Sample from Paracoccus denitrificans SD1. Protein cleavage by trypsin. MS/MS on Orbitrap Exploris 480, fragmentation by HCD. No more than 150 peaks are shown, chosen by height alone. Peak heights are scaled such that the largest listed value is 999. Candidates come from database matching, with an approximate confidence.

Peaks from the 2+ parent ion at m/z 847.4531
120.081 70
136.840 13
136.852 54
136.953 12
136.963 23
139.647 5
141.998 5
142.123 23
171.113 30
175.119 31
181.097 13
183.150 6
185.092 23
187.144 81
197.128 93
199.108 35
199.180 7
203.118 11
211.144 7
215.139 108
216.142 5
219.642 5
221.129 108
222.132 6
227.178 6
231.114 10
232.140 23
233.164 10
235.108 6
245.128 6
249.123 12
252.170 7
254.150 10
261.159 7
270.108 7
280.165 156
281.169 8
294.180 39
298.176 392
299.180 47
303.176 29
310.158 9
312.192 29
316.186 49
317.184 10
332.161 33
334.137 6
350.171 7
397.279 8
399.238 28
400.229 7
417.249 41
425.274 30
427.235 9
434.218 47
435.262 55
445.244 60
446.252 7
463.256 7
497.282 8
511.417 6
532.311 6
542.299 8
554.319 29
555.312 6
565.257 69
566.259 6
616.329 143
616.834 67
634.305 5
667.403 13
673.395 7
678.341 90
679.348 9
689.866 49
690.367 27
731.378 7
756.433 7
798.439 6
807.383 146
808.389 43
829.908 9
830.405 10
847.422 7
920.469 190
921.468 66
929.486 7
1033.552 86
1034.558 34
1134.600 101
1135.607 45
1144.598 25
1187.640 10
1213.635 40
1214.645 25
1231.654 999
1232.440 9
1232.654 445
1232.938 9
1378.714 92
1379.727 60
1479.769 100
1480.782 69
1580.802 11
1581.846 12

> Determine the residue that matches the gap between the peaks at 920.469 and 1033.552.
The step is 113.083; leucine or isoleucine (L/I) has residue mass 113.084 and matches it.

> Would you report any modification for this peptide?
No, none.

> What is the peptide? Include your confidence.
ITTFPTLLELMMAGR
Reliability: high, 99%

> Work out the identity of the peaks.
imm. F (120.08) | int(PT-CO) (171.11) | y1 (175.12) | int(PT-H2O) (181.10) | a2 (187.14) | b2-H2O (197.13) | int(PT) (199.11) | b2 (215.14) | b2 13C (216.14) | int(TF-CO) (221.13) | int(TF-CO) 13C (222.13) | int(TF-H2O) (231.11) | y2 (232.14) | int(FP) (245.13) | int(TF) (249.12) | int(PTL-H2O) (294.18) | b3-H2O (298.18) | b3-H2O 13C (299.18) | y3 (303.18) | int(PTL) (312.19) | b3 (316.19) | int(TTF-H2O) (332.16) | int(TTF) (350.17) | int(PTLL) (425.27) | y4 (434.22) | a4 (435.26) | b4-H2O (445.24) | b4 (463.26) | b5-H2O (542.30) | int(PTLLE) (554.32) | y5 (565.26) | y5 13C (566.26) | y11 2+ (616.33) | y11 2+ 13C (616.83) | int(PTLLEL) (667.40) | y6 (678.34) | y6 13C (679.35) | y12 2+ (689.87) | y12 2+ 13C (690.37) | y13-H2O 2+ (731.38) | b7-H2O (756.43) | y7 (807.38) | y7 13C (808.39) | y8 (920.47) | y8 13C (921.47) | y9 (1033.55) | y9 13C (1034.56) | y10 (1134.60) | y10 13C (1135.61) | y11-H2O (1213.64) | y11-H2O 13C (1214.65) | y11 (1231.65) | y11 13C (1232.65) | y12 (1378.71) | y12 13C (1379.73) | y13 (1479.77) | y13 13C (1480.78) | y14 (1580.80)

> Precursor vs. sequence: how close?
A theoretical m/z of 847.4544 puts the error at -1.6 ppm.

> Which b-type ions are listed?
b2, b3 and b4.

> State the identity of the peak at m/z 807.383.
The signal at m/z 807.383 is annotated y7: the last 7 residues (ELMMAGR), charge 1+.

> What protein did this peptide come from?
Mur ligase (Pden_2410, A1B4Q4), residues 461 to 475.